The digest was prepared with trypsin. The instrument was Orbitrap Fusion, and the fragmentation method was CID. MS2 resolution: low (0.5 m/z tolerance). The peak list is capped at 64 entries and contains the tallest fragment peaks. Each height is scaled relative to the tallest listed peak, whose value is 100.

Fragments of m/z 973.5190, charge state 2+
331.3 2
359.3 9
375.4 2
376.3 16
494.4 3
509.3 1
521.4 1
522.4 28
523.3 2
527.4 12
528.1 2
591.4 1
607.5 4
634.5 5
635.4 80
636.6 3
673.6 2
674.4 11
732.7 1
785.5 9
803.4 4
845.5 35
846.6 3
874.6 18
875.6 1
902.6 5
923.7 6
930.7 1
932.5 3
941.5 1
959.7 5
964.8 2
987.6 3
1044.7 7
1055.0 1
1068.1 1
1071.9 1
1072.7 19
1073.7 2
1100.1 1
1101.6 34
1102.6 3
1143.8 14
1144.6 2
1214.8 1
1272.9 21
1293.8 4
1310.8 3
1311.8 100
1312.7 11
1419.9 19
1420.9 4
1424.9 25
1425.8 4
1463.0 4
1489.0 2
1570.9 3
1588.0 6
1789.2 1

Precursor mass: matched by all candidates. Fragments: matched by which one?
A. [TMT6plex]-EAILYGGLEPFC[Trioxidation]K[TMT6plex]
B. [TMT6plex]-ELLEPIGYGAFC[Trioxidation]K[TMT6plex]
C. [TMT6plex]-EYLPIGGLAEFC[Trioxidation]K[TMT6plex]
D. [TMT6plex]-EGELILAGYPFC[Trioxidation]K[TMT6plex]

C.

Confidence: 90%
Peak labels: 331.3 a1, 359.3 b1, 376.3 y1, 522.4 b2, 523.3 b2 iso1, 527.4 y2, 607.5 a3, 635.4 b3, 636.6 b3 iso1, 674.4 y3, 785.5 y4-H2O or y12-H2O++, 803.4 y4, 845.5 b5, 846.6 b5 iso1, 874.6 y5, 875.6 y5 iso1, 902.6 b6, 959.7 b7, 987.6 y6, 1044.7 y7, 1072.7 b8, 1073.7 b8 iso1, 1101.6 y8, 1102.6 y8 iso1, 1143.8 b9, 1144.6 b9 iso1, 1272.9 b10, 1293.8 y10-H2O, 1311.8 y10, 1312.7 y10 iso1, 1419.9 b11, 1420.9 b11 iso1, 1424.9 y11, 1425.8 y11 iso1, 1570.9 b12, 1588.0 y12